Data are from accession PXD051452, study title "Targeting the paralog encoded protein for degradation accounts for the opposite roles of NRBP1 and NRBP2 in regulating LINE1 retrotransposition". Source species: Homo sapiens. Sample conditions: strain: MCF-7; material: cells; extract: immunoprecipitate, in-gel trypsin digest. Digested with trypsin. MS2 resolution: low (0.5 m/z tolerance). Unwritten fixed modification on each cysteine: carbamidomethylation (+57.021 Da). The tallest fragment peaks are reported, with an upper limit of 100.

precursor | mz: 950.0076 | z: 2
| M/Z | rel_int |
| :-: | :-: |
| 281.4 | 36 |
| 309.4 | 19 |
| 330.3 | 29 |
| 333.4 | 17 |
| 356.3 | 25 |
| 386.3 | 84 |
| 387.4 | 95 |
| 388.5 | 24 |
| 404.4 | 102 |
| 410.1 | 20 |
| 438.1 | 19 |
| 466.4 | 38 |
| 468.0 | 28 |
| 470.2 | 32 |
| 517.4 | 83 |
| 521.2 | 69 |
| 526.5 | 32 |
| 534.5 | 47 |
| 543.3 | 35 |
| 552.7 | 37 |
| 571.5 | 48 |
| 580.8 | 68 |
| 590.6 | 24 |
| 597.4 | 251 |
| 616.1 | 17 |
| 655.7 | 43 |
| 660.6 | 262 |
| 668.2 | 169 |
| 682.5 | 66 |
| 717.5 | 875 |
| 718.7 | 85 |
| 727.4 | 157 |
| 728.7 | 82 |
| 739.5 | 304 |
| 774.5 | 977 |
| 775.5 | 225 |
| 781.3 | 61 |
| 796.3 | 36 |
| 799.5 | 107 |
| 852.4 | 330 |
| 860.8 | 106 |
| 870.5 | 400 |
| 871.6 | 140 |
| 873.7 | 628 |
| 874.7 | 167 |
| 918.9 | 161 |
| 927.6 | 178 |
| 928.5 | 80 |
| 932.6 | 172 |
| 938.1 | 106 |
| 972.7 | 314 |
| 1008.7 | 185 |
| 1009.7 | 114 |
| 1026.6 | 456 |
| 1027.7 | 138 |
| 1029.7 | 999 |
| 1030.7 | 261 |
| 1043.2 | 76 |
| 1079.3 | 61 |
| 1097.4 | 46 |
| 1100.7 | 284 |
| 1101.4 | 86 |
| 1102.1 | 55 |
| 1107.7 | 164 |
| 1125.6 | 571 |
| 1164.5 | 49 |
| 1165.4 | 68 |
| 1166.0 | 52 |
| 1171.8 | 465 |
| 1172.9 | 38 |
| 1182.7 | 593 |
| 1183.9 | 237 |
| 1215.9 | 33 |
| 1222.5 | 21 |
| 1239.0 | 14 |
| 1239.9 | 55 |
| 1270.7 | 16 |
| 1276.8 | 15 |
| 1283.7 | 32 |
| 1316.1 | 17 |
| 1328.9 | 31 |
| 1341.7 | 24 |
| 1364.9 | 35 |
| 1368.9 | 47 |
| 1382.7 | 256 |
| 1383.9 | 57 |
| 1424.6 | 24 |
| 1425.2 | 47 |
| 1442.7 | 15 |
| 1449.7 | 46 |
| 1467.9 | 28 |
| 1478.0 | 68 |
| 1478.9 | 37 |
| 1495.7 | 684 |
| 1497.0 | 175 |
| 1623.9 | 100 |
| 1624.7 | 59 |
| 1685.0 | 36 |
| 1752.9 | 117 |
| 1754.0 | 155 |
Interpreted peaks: y3 +QEK (404.4) | y4 +I (517.4) | y5 +E(+14.02) (660.6) | y6 +G (717.5) | y7 +G (774.5) | y8 +V (873.7) | y9 +V (972.7) | y10 +G (1029.7) | y11 +A (1100.7) | y12 +A (1171.8) | y14 +AV (1341.7) | b8 (799.5) | b9 +A (870.5) | b10 +G (927.6) | b11 +V (1026.6) | b12 +V (1125.6) | b13 +G (1182.7) | b14 +G (1239.9) | b15 +E(+14.02) (1382.7) | b16 +I (1495.7) | b17 +Q (1623.9) | b18 +E (1752.9) | y3-H2O (386.3) | y3-NH3 (387.4) | b8-H2O (781.3) | b9-H2O (852.4) | b11-H2O (1008.7) | b12-H2O (1107.7) | b15-H2O (1364.9) | b16-H2O (1478.0) | a16 (1467.9) | y3-NH3 M+1 (388.5) | y6 M+1 (718.7) | y7 M+1 (775.5) | b9 M+1 (871.6) | y8 M+1 (874.7) | b10 M+1 (928.5) | b11-H2O M+1 (1009.7) | b11 M+1 (1027.7) | y10 M+1 (1030.7) | y12 M+1 (1172.9) | b13 M+1 (1183.9) | b15 M+1 (1383.9) | b16-H2O M+1 (1478.9) | b18 M+1 (1754.0)
Top candidate: LSVEEAVAAGVVGGE(+14.02)IQEK, fairly high
Mods: methylation on E15 | Molecular formula: C82H139N21O30 | Error: +0.5 ppm | Explained intensity: 77% | Backbone bonds with an ion: 13 of 18 | Precursor neutral mass: 1898.001 Da | Order not shown by the fragments: L1-E5, A6-V7